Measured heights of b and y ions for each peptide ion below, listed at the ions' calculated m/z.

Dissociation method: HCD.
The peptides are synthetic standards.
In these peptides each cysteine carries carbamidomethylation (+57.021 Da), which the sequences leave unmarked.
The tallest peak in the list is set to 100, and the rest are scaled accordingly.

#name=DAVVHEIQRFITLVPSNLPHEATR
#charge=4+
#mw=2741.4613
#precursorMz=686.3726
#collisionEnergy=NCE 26
| m/e | Rel. Int. | annotation |
| :-: | :-: | :-: |
| 175.119 | 7 | y1 |
| 187.071 | 14 | b2 |
| 286.140 | 39 | b3 |
| 307.156 | 3 | y5++ |
| 347.204 | 3 | y3 |
| 355.683 | 71 | y6++ |
| 385.208 | 14 | b4 |
| 412.225 | 13 | y7++ |
| 469.246 | 4 | y8++ |
| 476.246 | 7 | y4 |
| 522.267 | 10 | b5 |
| 524.780 | 7 | b9++ |
| 561.289 | 100 | y10++ |
| 598.315 | 19 | b10++ |
| 610.823 | 19 | y11++ |
| 613.305 | 11 | y5 |
| 617.679 | 6 | y16+++ |
| 651.310 | 7 | b6 |
| 654.857 | 42 | b11++ |
| 660.366 | 10 | y17+++ |
| 667.365 | 15 | y12++ |
| 678.377 | 16 | b18+++ |
| 698.060 | 18 | y18+++ |
| 705.380 | 26 | b12++ |
| 710.358 | 90 | y6 |
| 717.889 | 30 | y13++ |
| 741.074 | 24 | y19+++ |
| 761.922 | 29 | b13++ |
| 774.431 | 3 | y14++ |
| 786.761 | 48 | y20+++ |
| 811.457 | 65 | b14++ |
| 819.784 | 19 | y21+++ |
| 903.499 | 6 | b16++ |
| 960.521 | 19 | b17++ |
| 1017.063 | 11 | b18++ |
| 1121.570 | 15 | y10 |

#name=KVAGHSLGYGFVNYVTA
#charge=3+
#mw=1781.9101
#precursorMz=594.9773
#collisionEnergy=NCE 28
| m/e | Rel. Int. | annotation |
| :-: | :-: | :-: |
| 191.103 | 79 | y2 |
| 228.171 | 1 | b2 |
| 247.148 | 1 | b5++ |
| 290.171 | 3 | y3 |
| 290.664 | 2 | b6++ |
| 299.208 | 1 | b3 |
| 347.206 | 2 | b7++ |
| 375.716 | 2 | b8++ |
| 457.248 | 4 | b9++ |
| 485.759 | 4 | b10++ |
| 493.288 | 3 | b5 |
| 559.293 | 26 | b11++ |
| 580.320 | 1 | b6 |
| 608.827 | 29 | b12++ |
| 665.849 | 100 | b13++ |
| 666.346 | 67 | y6 |
| 693.404 | 2 | b7 |
| 747.380 | 68 | b14++ |
| 750.426 | 1 | b8 |
| 796.915 | 19 | b15++ |
| 847.438 | 1 | b16++ |
| 913.489 | 3 | b9 |
| 970.510 | 2 | b10 |
| 1117.579 | 3 | b11 |
| 1216.647 | 3 | b12 |
| 1330.690 | 2 | b13 |

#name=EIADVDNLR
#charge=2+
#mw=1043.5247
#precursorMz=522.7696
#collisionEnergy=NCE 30
| m/e | Rel. Int. | annotation |
| :-: | :-: | :-: |
| 175.119 | 7 | y1 |
| 243.134 | 13 | b2 |
| 288.203 | 4 | y2 |
| 308.674 | 4 | y5++ |
| 314.171 | 1 | b3 |
| 366.188 | 1 | y6++ |
| 401.706 | 2 | y7++ |
| 402.246 | 16 | y3 |
| 429.198 | 1 | b4 |
| 458.248 | 1 | y8++ |
| 517.273 | 54 | y4 |
| 616.341 | 50 | y5 |
| 731.368 | 53 | y6 |
| 802.405 | 100 | y7 |

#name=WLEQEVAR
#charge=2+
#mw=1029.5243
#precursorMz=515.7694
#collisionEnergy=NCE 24
| m/e | Rel. Int. | annotation |
| :-: | :-: | :-: |
| 175.119 | 19 | y1 |
| 246.156 | 12 | y2 |
| 300.171 | 41 | b2 |
| 345.224 | 9 | y3 |
| 429.213 | 8 | b3 |
| 474.267 | 18 | y4 |
| 602.326 | 38 | y5 |
| 731.368 | 100 | y6 |
| 844.452 | 20 | y7 |

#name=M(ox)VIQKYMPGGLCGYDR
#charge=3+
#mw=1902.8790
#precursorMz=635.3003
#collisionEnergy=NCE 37
| m/e | Rel. Int. | annotation |
| :-: | :-: | :-: |
| 175.119 | 62 | y1 |
| 247.111 | 20 | b2 |
| 360.195 | 22 | b3 |
| 497.724 | 20 | y9++ |
| 510.231 | 35 | y4 |
| 670.261 | 46 | y5 |
| 779.412 | 7 | b6 |
| 783.345 | 8 | y6 |
| 840.367 | 26 | y7 |
| 897.388 | 53 | y8 |
| 994.441 | 100 | y9 |
| 1288.545 | 8 | y11 |